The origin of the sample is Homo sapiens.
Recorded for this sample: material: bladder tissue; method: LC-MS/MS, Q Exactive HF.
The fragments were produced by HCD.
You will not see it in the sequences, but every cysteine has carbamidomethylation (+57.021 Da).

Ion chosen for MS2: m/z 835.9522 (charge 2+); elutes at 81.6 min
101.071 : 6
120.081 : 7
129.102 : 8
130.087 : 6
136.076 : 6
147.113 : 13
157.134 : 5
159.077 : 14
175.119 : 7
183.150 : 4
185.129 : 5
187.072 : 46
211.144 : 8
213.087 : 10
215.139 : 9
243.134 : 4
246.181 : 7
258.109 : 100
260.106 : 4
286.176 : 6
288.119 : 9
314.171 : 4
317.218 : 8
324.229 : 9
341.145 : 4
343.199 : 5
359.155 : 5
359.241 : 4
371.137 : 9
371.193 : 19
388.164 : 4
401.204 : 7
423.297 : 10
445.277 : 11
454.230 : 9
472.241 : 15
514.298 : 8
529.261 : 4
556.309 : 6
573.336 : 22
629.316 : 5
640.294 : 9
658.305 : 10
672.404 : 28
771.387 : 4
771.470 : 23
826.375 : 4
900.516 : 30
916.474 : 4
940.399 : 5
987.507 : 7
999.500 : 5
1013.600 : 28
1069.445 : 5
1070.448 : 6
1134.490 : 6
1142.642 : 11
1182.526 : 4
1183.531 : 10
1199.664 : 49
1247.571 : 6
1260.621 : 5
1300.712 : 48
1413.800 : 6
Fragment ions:
ion	m/z
immonium Q	101.071
y(1)-H2O	129.102
y(1)-NH3	130.087
y(1)	147.113
int. AL-CO	157.134
a(2)	159.077
int. AL	185.129
b(2)	187.072
int. LT	215.139
int. EL	243.134
y(2)	246.181
b(3)	258.109
int. ALT	286.176
int. TGE	288.119
y(3)	317.218
a(4)	343.199
b(4)	371.193
int. LTGE	401.204
y(4)	445.277
b(5)-H2O	454.230
b(5)	472.241
b(6)	529.261
y(5)-NH3	556.309
y(5)	573.336
b(7)-H2O	640.294
b(7)	658.305
y(6)	672.404
b(8)	771.387
y(7)	771.470
y(8)	900.516
b(10)	999.500
y(9)	1013.600
y(10)	1142.642
y(11)	1199.664
y(12)	1300.712
y(13)	1413.800
Possible peptides:
- DAALTGELEVVQQAVK (99%)
Modifications: none
Chemical formula: C72H123N19O26
Monoisotopic mass: 1669.8887 Da
Explained intensity: 78%
From protein: RelA-associated inhibitor (PPP1R13L, Q8WUF5)
Protein positions: 633-648
Organism: Homo sapiens
Observed mass: 1669.890 Da
Order not shown by the fragments: D1-A2